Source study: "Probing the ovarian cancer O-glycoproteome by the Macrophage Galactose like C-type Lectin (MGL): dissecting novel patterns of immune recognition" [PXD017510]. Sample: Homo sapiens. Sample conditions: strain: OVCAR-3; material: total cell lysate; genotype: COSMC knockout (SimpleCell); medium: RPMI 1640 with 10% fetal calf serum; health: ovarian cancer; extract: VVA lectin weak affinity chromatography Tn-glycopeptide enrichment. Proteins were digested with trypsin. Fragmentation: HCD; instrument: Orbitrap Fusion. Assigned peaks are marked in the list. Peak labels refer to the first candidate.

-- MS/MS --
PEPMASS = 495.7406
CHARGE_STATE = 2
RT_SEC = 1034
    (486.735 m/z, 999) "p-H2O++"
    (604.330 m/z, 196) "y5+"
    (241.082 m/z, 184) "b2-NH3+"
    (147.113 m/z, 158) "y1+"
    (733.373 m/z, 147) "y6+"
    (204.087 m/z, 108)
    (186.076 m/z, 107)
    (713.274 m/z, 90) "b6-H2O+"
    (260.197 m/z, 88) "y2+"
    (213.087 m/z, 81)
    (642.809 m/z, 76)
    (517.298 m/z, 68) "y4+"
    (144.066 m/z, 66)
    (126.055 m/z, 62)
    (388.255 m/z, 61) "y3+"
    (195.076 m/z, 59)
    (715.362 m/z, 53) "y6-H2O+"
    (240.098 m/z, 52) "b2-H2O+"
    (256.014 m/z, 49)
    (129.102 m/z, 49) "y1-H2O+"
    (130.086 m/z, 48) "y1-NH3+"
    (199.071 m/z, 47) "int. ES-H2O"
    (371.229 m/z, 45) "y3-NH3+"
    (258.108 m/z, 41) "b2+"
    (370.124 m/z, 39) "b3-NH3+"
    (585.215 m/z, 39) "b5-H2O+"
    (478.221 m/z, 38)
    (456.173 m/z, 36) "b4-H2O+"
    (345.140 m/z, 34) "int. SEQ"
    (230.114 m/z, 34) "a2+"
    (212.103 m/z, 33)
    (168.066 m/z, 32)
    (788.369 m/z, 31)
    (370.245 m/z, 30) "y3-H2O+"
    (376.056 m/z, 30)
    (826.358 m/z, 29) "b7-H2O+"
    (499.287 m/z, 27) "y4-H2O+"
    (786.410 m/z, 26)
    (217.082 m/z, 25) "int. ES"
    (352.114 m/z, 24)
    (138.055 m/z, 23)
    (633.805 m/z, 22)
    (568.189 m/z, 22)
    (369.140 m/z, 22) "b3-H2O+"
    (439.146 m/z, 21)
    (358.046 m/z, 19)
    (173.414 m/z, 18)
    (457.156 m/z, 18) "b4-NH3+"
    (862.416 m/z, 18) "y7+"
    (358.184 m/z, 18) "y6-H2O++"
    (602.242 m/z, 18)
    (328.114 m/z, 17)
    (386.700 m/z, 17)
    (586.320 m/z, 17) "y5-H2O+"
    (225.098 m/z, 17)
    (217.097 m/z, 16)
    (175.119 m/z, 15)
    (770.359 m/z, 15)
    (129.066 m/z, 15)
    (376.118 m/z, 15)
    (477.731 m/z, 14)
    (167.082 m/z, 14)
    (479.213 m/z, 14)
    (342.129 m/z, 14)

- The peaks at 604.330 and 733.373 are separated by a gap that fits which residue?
  Observed difference: 129.043. Matching residue: glutamate (E). Residue mass: 129.043.

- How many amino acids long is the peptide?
  Residue count: 8.

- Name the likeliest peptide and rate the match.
  QEESEQIK
Chance of being right: 99%

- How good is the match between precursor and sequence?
  Since the calculated m/z is 495.7406, the error works out to +0.1 ppm.

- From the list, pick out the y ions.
  y1, y2, y3, y4, y5, y6 and y7.